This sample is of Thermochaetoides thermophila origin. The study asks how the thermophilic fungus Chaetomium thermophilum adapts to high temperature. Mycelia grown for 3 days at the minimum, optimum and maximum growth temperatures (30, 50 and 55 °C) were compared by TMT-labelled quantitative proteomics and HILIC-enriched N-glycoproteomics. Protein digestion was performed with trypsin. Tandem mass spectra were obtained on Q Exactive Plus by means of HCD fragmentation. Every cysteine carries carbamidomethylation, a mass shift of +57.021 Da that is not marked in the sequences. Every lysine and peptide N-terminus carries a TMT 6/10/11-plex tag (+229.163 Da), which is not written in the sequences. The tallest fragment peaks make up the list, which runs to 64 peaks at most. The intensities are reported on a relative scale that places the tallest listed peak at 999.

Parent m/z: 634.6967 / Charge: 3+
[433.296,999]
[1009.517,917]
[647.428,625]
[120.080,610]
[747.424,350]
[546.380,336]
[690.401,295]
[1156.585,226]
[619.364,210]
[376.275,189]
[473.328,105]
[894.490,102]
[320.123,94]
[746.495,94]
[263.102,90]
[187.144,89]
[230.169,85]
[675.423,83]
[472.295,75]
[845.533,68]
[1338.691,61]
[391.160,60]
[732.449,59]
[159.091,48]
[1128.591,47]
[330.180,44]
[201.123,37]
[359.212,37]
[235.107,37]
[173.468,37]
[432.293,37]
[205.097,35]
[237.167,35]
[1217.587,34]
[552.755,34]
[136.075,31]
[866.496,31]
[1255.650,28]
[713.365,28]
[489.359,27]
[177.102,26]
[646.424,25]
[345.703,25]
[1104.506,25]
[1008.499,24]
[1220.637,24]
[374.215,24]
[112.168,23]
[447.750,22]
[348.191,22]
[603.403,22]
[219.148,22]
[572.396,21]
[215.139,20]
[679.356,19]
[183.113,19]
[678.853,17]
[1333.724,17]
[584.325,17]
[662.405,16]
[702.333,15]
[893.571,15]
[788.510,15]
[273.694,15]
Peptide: ELFAGFDFVTIGK
Match probability: 99%
Chemical formula: C86[13C]8H142N16[15N]2O23
Calculated monoisotopic mass: 1901.0704 Da
Precursor mass error: -1.1 ppm
Bonds covered: 12 of 12
From protein: RRM domain-containing protein (CTHT_0055330, G0SBZ4)
Location: 210-222
Protein's organism: Chaetomium thermophilum
Order not fixed by the main ion series: none
Labelled peaks: y1 +K 376.275, y2 +G 433.296, y3 +I 546.380, y3²⁺ 273.694, y4 +T 647.428, y5 +V 746.495, y6 +F 893.571, b1 +E 359.212, b2 +L 472.295, b3 +F 619.364, b4 +A 690.401, b5 +G 747.424, b6 +F 894.490, b7 +D 1009.517, b8 +F 1156.585, b9 +V 1255.650, b10-H2O 1338.691, a4 662.405, a6 866.496, a8 1128.591, internal GF-CO 177.102, internal VT-H2O 183.113, internal TI-CO 187.144, internal VT 201.123, internal GF 205.097, internal TI 215.139, internal FD-CO 235.107, internal FD 263.102, internal GFD 320.123, internal FVT-H2O 330.180, internal FVT 348.191, internal AGFD 391.160, immonium F 120.080, cleaved tag 230.169